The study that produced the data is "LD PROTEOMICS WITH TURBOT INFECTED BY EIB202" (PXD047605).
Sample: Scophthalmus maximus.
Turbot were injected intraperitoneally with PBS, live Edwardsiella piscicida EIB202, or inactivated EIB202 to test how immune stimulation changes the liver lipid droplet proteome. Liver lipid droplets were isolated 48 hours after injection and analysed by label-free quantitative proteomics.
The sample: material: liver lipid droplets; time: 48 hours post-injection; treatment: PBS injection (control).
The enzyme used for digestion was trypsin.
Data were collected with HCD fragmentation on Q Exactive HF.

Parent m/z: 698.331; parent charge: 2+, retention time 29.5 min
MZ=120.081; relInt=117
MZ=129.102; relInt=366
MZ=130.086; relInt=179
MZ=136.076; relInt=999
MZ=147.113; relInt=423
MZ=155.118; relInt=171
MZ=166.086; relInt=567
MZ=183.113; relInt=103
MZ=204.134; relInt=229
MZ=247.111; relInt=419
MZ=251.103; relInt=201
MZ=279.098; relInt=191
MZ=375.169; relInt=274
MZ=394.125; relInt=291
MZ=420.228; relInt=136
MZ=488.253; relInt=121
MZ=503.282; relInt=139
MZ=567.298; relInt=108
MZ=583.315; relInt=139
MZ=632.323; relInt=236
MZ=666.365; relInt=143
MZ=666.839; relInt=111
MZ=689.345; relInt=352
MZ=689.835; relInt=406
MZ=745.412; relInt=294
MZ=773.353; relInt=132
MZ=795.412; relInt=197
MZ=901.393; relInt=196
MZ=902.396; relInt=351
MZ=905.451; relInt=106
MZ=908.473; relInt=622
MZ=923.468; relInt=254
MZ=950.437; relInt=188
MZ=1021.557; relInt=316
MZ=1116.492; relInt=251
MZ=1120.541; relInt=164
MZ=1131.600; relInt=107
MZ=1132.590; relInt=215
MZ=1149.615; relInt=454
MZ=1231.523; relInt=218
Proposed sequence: DDNKQDLFC[Carbamidomethyl]IK
Match probability: 99%
Modified residues: carbamidomethylation on C9
Intensity explained: 19%
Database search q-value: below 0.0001
Peaks accounted for: 120.081 (immonium F) | 129.102 (y1-H2O) | 130.086 (y1-NH3) | 147.113 (y1) | 420.228 (y3) | 567.298 (y4) | 583.315 (y9++) | 795.412 (y6) | 905.451 (y7-H2O) | 923.468 (y7)
Apparently also in the isolation window: VM[Oxidation]QLYLEEQVK (2+), giving 247.111 (b2) | 375.169 (b3) | 488.253 (b4) | 503.282 (y4) | 632.323 (y5) | 745.412 (y6) | 908.473 (y7) | 1021.557 (y8) | 1149.615 (y9)